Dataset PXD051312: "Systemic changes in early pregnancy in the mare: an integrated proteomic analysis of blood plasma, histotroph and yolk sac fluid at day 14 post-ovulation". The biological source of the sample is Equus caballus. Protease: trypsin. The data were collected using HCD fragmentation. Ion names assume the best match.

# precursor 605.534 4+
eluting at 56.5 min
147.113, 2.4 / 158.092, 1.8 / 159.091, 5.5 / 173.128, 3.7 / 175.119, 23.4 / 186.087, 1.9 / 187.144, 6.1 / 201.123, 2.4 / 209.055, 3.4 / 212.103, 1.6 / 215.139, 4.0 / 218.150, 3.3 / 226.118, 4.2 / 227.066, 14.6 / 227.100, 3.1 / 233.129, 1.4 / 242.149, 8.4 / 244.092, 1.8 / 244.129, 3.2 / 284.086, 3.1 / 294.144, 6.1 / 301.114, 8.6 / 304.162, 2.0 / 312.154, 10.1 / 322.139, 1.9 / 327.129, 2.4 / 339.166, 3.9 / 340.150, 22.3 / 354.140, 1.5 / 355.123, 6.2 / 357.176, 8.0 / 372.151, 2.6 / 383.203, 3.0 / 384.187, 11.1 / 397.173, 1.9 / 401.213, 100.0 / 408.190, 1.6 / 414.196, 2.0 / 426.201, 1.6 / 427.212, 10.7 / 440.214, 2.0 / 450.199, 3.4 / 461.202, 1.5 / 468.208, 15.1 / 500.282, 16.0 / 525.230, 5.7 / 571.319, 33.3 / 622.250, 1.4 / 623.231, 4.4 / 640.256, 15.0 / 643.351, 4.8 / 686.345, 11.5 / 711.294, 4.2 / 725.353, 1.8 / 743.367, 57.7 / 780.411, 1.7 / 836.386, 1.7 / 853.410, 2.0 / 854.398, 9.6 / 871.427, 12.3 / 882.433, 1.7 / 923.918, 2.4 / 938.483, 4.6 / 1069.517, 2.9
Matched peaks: y1 +K 147.113, y2 +A 218.150, y6 643.351, y7 +H 780.411, y9 +GT 938.483, y10 +M 1069.517, y10^3 357.176, y16^2 923.918, b2 +IS 201.123, b3-H2O 312.154, a2 173.128, imm. W 159.091
Best candidate: ISEDKPYAEMWMGTHPRGDAK 0.90
PTMs: none
Calculated monoisotopic mass: 2418.1097 Da
Matched intensity: 10%
Bonds covered: 8 of 20
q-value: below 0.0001
Organism: Equus caballus
Precursor neutral mass: 2418.107 Da